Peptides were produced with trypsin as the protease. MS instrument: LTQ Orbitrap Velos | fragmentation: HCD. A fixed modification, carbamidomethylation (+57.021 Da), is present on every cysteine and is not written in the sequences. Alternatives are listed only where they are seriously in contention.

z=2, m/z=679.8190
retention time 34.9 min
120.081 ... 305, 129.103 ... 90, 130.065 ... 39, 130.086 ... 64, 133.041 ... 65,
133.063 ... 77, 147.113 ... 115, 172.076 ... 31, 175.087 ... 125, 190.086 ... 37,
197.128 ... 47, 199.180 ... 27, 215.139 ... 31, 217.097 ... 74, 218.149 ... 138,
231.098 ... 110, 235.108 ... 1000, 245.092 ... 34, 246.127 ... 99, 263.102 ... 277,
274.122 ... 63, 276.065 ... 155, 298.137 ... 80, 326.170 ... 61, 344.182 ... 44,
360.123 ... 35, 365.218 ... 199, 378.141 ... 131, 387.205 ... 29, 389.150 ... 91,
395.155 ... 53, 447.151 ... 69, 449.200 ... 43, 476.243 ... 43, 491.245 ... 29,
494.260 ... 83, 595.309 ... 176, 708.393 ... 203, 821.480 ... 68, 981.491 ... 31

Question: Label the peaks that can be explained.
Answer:
ion	m/z
y1	147.11
y2	218.15
y3	365.22
y4	494.26
y5	595.31
y6	708.39
y7	821.48
b2	263.10
y1-H2O	129.10
y1-NH3	130.09
y4-H2O	476.24
b2-H2O	245.09
b3-H2O	360.12
a2	235.11
internal-IT-H2O	197.13
internal-IT	215.14
internal-TE	231.10
internal-CI-CO	246.13
internal-CI	274.12
internal-DC	276.07
internal-ITE-H2O	326.17
internal-ITE	344.18
internal-CII	387.21
internal-DCI	389.15
internal-TEFA	449.20
internal-ITEF	491.25
imm(F)	120.08
imm(C(cam))	133.04

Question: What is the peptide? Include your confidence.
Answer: DFDCIITEFAK
Match confidence: confident

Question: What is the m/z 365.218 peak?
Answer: The signal at m/z 365.218 corresponds to y3, namely the last 3 residues (FAK), charge 1+.

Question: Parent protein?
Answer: Leucine-rich glioma-inactivated protein 1 (Lgi1, Q9JIA1), residues 218 to 228.

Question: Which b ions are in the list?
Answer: b2.

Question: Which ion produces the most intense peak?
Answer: mz=235.108; ion=a2; description=the first 2 residues (DF), charge 1+, minus CO